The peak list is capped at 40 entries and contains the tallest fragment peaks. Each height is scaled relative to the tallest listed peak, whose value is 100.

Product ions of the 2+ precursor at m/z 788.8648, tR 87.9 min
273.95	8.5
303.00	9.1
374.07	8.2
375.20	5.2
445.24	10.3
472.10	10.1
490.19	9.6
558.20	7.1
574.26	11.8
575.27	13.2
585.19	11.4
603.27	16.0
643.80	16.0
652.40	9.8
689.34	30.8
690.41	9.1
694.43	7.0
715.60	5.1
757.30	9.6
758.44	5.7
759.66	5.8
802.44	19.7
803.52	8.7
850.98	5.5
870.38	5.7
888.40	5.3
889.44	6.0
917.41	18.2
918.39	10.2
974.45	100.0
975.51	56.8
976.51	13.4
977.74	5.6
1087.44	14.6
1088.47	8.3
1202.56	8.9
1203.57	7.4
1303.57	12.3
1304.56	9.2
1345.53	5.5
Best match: SWTDIGDLDEAAAGR
Confidence: almost certain, 99%
Other candidates: none close
Mods: none | Error: -0.9 ppm | Share of listed intensity explained: 82% | Bond coverage: 11 of 14 | Neutral mass: 1575.715 Da | Order not fixed by the main ion series: S1-W2, G14-R15
Fragment annotation:
ion	m/z
y_4	374.07
b_3	375.20
y_5	445.24
b_4-H2O	472.10
b_4	490.19
y_6	574.26
a_5	575.27
b_5-H2O	585.19
b_5	603.27
y_13++	652.40
y_7	689.34
y_7 M+1	690.41
b_7-H2O	757.30
b_7-H2O M+1	758.44
y_8	802.44
y_8 M+1	803.52
b_8-H2O	870.38
b_8	888.40
y_9	917.41
y_9 M+1	918.39
y_10	974.45
y_10 M+1	975.51
y_11	1087.44
y_11 M+1	1088.47
y_12	1202.56
y_13	1303.57
y_13 M+1	1304.56
b_13	1345.53

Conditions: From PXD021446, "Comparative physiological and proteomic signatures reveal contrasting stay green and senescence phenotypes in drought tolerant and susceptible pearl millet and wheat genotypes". Species in the dataset: Triticum aestivum and [Pennisetum] glaucum subsp. monodii. Sample details: extract: total protein, SDS-PAGE pre-fractionated, in-gel tryptic digest. Enzyme used for proteolysis: trypsin. Recorded with CID fragmentation (instrument: LTQ Orbitrap Elite). Expect fragment mass errors of up to 0.5 m/z.